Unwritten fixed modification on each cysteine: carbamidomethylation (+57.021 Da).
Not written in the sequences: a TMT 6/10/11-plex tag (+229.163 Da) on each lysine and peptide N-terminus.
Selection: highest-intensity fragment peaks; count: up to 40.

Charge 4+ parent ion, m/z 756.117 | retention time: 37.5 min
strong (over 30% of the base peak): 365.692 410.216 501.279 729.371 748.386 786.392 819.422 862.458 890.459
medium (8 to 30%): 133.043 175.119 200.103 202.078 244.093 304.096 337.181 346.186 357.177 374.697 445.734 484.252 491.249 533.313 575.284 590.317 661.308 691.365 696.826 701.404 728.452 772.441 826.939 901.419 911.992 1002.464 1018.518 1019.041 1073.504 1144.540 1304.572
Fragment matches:
175.119 y1 +R
501.279 y4 +PQT
729.371 y6 +PM
786.392 y7 +G
901.419 y8 +D
1002.464 y9 +T
1073.504 y10 +A
1144.540 y11 +A
1304.572 y12 +C
491.249 b2 +NM[Oxidation]
590.317 b3 +V
691.365 b4 +T
748.386 b5 +G
819.422 b6 +A
890.459 b7 +A
1018.518 b8 +Q
484.252 y4-NH3
200.103 internal-AQ
244.093 internal-DGA
304.096 internal-MDG
357.177 internal-DGAI
133.043 imm(C(cam))
Assignment: NM[Oxidation]VTGAAQMDGAILVCAATDGPMPQTR
Confidence in the match: 99%
Modified residues: oxidation on M2; Elemental formula: C121[13C]4H210N35[15N]O42S4; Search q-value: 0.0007; Residues the ladder does not order: N1-M2, M9-V15, P22-M23, P24-T26

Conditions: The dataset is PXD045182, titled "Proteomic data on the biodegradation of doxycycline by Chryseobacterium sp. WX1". Taxon: Chryseobacterium sp. P567. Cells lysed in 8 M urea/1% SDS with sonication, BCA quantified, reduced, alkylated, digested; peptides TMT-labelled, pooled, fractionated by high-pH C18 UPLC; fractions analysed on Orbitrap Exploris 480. Sample details: strain: WX1; material: cells; time: 24 h; medium: doxycycline degradation medium. The digest was prepared with trypsin. Instrument: Orbitrap Exploris 480, HCD.